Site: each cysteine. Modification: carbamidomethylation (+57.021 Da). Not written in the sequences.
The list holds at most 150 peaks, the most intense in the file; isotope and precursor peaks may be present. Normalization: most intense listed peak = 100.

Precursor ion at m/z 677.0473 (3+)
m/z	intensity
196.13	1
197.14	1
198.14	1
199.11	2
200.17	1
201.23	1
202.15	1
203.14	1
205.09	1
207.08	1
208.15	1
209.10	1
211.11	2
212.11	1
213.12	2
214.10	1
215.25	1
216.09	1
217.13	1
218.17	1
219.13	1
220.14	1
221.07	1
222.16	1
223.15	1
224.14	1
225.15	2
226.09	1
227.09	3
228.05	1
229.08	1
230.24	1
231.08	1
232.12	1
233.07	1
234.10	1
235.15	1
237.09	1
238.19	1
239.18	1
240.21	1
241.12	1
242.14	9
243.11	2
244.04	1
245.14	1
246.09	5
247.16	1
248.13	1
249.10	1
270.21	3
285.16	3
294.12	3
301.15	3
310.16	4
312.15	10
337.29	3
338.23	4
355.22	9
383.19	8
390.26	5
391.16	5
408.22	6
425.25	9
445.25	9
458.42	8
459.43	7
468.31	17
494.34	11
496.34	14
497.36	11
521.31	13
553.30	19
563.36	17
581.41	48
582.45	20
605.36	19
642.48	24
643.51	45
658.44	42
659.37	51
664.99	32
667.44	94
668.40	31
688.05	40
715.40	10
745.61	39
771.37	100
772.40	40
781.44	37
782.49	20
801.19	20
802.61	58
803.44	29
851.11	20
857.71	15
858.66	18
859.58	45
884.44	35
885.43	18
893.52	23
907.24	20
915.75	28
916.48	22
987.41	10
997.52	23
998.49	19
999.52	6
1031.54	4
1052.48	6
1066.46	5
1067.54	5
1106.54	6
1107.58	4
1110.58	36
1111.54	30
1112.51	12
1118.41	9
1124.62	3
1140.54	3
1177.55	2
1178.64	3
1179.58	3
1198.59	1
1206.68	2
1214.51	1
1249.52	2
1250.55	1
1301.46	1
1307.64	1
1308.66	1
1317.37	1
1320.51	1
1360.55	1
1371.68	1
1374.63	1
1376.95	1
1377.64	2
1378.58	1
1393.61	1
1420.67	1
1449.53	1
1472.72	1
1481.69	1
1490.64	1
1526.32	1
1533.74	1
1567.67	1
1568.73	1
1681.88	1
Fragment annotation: [(199.11, "b2"), (294.12, "b3-H2O"), (312.15, "b3"), (391.16, "y7++"), (425.25, "b4"), (643.51, "y17+++"), (667.44, "y6-NH3"), (668.40, "y6-NH3 isotope"), (688.05, "y12++"), (745.61, "y13++"), (781.44, "y7"), (782.49, "y7 isotope"), (801.19, "b15-H2O++"), (802.61, "y14++"), (857.71, "b16-H2O++"), (859.58, "y15++"), (907.24, "y16-H2O++"), (916.48, "y16++"), (1031.54, "y9"), (1178.64, "y10"), (1179.58, "y10 isotope")]
Top candidate: TPLLDDPVFIHPSSVLFK(+4.03) (very strong, 99%)
Elemental formula: C97H145[2H]4N21O26 | Precursor error: -1.6 ppm | Share of listed intensity explained: 35% | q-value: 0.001 | From protein: Probable ATP-dependent RNA helicase DHX37 (DHX37, Q8IY37) | Protein positions: 957-974 | Protein's organism: Homo sapiens | Observed mass: 2028.120 Da

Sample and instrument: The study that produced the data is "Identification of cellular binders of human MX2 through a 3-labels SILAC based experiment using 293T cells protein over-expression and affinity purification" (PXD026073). Taxon: Homo sapiens. The sample: strain: 293T; material: cell lysate; extract: streptavidin affinity purification. The sample was digested using trypsin. The mass spectrometer was LTQ Orbitrap Velos. Low-resolution MS/MS; allow 0.5 m/z on fragment masses.